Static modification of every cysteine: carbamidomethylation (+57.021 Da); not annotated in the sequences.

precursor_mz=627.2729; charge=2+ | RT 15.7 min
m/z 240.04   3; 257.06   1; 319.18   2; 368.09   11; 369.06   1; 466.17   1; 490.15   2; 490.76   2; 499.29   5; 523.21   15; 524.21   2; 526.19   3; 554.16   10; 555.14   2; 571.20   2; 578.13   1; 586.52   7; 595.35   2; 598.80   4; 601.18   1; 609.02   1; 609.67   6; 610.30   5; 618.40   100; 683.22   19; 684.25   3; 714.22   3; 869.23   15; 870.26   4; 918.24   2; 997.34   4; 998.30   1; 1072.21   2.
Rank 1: QQQWCGM[Oxidation]TAK
Conf.: 99%
Modifications: oxidation on M7
Chemical formula: C51H80N16O17S2
Monoisotopic mass: 1252.5329 Da
Precursor error: -1.3 ppm
Stretches of unproven order: T8-K10
Labelled peaks: 240.04: b(2)-NH3, 257.06: b(2), 319.18: y(3), 368.09: b(3)-NH3, 369.06: b(3)-NH3 iso1, 466.17: y(4), 490.15: y(8)-H2O^2, 499.29: y(8)^2, 523.21: y(5), 524.21: y(5) iso1, 554.16: b(4)-NH3, 555.14: b(4)-NH3 iso1, 571.20: b(4), 618.40: precursor-H2O^2, 683.22: y(6), 684.25: y(6) iso1, 714.22: b(5)-NH3, 869.23: y(7), 870.26: y(7) iso1, 918.24: b(7)-NH3, 997.34: y(8), 998.30: y(8) iso1

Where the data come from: The sample: run type: standard; material: synthetic tryptic peptide pool. Peptides were fragmented with CID and the spectra were recorded on Orbitrap Fusion ETD. Fragments were measured at unit resolution, so match them within 0.5 m/z. Sample: chemically synthesised peptides.